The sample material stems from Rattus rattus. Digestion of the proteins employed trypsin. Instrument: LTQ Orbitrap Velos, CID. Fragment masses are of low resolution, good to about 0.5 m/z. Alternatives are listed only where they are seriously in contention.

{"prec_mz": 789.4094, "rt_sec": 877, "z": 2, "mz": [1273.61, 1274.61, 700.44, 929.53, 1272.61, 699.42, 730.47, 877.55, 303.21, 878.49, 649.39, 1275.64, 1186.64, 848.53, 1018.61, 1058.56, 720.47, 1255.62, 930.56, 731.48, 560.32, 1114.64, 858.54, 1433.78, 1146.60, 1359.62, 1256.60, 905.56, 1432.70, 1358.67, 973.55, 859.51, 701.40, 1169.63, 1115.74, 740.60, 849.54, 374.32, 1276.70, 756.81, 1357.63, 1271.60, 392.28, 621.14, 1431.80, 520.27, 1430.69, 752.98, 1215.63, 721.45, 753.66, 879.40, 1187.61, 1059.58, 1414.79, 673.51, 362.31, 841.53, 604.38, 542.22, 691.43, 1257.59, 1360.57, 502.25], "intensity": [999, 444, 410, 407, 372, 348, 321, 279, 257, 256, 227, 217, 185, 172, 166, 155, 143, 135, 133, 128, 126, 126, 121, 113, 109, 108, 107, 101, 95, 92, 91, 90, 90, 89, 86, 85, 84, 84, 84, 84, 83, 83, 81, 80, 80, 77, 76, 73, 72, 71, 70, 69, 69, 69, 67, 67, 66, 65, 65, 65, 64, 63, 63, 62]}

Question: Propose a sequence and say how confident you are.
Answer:
1. (itraq8)-SQEAQGLQEQR, confident

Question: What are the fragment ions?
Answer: 303.21 y2 | 392.28 b1 | 502.25 b2-H2O | 520.27 b2 | 542.22 y4-H2O | 560.32 y4 | 649.39 b3 | 673.51 y5 | 720.47 b4 | 721.45 b4 M+1 | 730.47 y6 | 731.48 y6 M+1 | 841.53 y7-NH3 | 848.53 b5 | 849.54 b5 M+1 | 858.54 y7 | 877.55 a6 | 905.56 b6 | 929.53 y8 | 930.56 y8 M+1 | 1018.61 b7 | 1058.56 y9 | 1059.58 y9 M+1 | 1146.60 b8 | 1169.63 y10-NH3 | 1186.64 y10 | 1187.61 y10 M+1

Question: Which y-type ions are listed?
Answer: y2, y4, y5, y6, y7, y8, y9 and y10.